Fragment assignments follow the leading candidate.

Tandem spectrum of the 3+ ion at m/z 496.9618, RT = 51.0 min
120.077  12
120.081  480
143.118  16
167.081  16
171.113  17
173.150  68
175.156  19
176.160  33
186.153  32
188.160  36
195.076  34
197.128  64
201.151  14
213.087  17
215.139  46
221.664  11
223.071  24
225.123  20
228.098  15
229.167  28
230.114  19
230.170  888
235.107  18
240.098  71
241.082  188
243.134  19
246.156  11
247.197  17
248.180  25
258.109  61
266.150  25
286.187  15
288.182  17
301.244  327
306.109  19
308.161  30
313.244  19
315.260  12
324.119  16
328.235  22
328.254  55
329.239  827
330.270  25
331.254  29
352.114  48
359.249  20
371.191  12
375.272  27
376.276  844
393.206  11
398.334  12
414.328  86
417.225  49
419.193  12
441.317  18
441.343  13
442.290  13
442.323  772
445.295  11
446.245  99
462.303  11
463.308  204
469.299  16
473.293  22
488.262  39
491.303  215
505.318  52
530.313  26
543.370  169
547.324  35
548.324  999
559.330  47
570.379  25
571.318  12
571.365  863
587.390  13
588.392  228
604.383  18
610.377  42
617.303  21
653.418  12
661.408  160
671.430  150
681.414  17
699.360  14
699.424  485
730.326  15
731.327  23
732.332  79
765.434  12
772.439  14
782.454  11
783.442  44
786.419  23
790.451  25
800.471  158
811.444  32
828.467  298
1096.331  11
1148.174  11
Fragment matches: 376.276 y1+ +K(tmt), 491.303 y2+ +D, 246.156 y2++, 548.324 y3+ +G, 661.408 y4+ +L, 790.451 y5+ +E, 329.239 b1+ +(tmt)-V, 442.323 b2+ +L, 571.365 b3+ +E, 699.424 b4+ +Q, 828.467 b5+ +E, 359.249 y1-NH3+, 473.293 y2-H2O+, 530.313 y3-H2O+, 266.150 y3-NH3++, 772.439 y5-H2O+, 681.414 b4-H2O+, 811.444 b5-NH3+, 301.244 a1+, 414.328 a2+, 543.370 a3+, 671.430 a4+, 800.471 a5+, 143.118 int LG-CO, 171.113 int LG, 215.139 int LE-CO, 225.123 int LE-H2O, 230.114 int EQ-CO, 240.098 int EQ-H2O, 243.134 int LE, 258.109 int EQ, 371.191 int LEQ, 230.170 whole tag
Likeliest peptide: (tmt)-VLEQELGDK(tmt)
Certainty: near certain
Modifications: a TMT 6/10/11-plex tag on the N-terminus and a TMT 6/10/11-plex tag on K9 | Formula: C60[13C]8H115N13[15N]2O21 | Mass error: +2.3 ppm | Share of listed intensity explained: 74% | Bonds covered: 8 of 8 | Measured neutral mass: 1487.864 Da | Residues whose order the peaks leave open: none

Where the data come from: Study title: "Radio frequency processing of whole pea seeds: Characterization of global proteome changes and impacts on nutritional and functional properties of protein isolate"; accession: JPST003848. Sample species: Lathyrus oleraceus subsp. oleraceus. enzyme=trypsin. Instrument: Q Exactive; fragmentation: HCD.